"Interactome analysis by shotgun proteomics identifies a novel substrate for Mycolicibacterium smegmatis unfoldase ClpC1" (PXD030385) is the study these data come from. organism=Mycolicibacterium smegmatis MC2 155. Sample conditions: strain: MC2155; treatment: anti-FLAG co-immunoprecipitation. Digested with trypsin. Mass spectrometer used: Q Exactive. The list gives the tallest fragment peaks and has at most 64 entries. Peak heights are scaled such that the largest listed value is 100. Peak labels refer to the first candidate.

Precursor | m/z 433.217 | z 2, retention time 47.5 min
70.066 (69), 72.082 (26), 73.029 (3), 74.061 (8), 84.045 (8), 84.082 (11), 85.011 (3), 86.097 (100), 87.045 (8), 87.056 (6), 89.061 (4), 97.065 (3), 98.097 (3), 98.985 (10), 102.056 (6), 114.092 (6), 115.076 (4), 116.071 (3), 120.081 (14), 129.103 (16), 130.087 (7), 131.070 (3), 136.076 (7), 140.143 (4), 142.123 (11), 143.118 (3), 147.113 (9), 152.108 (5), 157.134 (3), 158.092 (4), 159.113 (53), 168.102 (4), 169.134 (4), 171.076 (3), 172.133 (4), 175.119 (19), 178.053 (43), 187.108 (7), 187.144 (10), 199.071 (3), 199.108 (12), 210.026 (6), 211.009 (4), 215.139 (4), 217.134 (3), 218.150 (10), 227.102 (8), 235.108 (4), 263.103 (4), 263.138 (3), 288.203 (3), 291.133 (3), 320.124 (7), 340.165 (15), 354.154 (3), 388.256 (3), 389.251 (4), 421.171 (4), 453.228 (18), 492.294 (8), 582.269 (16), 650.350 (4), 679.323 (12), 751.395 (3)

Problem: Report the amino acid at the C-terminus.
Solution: Arginine, R.

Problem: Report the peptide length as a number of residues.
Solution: 7 amino acid residues.

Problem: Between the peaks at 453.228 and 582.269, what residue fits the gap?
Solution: Here the gap is 129.041, a match for glutamate (E) with its residue mass of 129.043.

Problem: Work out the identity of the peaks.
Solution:
m/z 175.119: y1
m/z 453.228: y3
m/z 582.269: y4
m/z 679.323: y5
m/z 340.165: y5++
m/z 187.108: b2
m/z 158.092: y1-NH3
m/z 159.113: a2
m/z 70.066: Imm-P
m/z 72.082: Imm-V
m/z 84.045: Imm-E-H2O
m/z 102.056: Imm-E
m/z 120.081: Imm-F

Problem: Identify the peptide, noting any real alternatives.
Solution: SVPEFMR (prob. 90%)

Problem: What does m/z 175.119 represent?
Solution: The ion y1 accounts for m/z 175.119: the last residue (R), charge 1+.

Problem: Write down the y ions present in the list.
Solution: y1, y3, y4 and y5.